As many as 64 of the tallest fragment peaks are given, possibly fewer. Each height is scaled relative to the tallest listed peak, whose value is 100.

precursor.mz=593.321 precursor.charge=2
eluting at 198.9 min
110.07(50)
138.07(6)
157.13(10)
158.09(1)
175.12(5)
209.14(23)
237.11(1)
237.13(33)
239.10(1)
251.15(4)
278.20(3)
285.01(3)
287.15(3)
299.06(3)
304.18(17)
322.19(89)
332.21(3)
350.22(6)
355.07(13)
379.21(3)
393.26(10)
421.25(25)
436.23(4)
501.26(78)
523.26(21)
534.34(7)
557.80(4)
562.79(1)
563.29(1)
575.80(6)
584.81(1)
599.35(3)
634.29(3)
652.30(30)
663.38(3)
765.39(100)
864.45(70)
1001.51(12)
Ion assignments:
175.12	y1 +R
379.21	y3 +GF
436.23	y4 +G
523.26	y5 +S
652.30	y6 +E
765.39	y7 +L
1001.51	y9 +HV
501.26	y9++
557.80	y10++ +L
322.19	b3 +ALH
421.25	b4 +V
534.34	b5 +L
663.38	b6 +E
864.45	b9 +SGG
158.09	y1-NH3
634.29	y6-H2O
304.18	b3-H2O
157.13	a2
393.26	a4
209.14	int(HV-CO)
237.13	int(HV)
251.15	int(LH)
350.22	int(LHV)
110.07	imm(H)
Best match: ALHVLESGGFR
Chance of being right: 99%
Runners-up: none
PTMs: none; Calculated mass: 1184.6302 Da; Explained intensity: 93%; Cleavages seen: 10 of 10

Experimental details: Species of origin: Homo sapiens. The sample: extract: multidrug inhibitor bead kinase enrichment; method: 2 m monolithic silica-C18 column, Q Exactive. For these spectra the fragmentation method was HCD.